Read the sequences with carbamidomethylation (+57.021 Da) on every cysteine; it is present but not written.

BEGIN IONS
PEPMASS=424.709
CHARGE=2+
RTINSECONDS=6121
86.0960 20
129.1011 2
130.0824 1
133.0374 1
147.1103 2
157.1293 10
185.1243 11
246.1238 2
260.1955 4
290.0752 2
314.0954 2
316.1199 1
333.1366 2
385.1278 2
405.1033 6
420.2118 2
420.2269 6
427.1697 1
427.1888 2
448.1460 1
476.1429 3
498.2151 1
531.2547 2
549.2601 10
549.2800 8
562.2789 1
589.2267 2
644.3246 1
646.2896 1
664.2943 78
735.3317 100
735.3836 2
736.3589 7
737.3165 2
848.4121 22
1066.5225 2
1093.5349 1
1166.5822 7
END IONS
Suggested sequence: IADECLK
Conf.: near certain
PTMs: only the fixed ones | Theoretical neutral mass: 847.4110 Da | Share of listed intensity explained: 75% | Cleavages seen: 5 of 6 | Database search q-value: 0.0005 | From protein: Leucine--tRNA ligase (leuS, P56457) | Neutral mass: 847.403 Da | Order not shown by the fragments: D3-E4
Annotation:
m/z 147.1103: y1
m/z 260.1955: y2
m/z 420.2269: y3
m/z 664.2943: y5
m/z 735.3317: y6
m/z 589.2267: b5
m/z 129.1011: y1-H2O
m/z 531.2547: y4-H2O
m/z 646.2896: y5-H2O
m/z 848.4121: precursor
m/z 405.1033: internal-DEC
m/z 476.1429: internal-ADEC
m/z 86.0960: imm. L/I

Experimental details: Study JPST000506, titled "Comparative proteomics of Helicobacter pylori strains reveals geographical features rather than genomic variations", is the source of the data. Recorded for this sample: organism: Helicobacter pylori. Protease used: trypsin.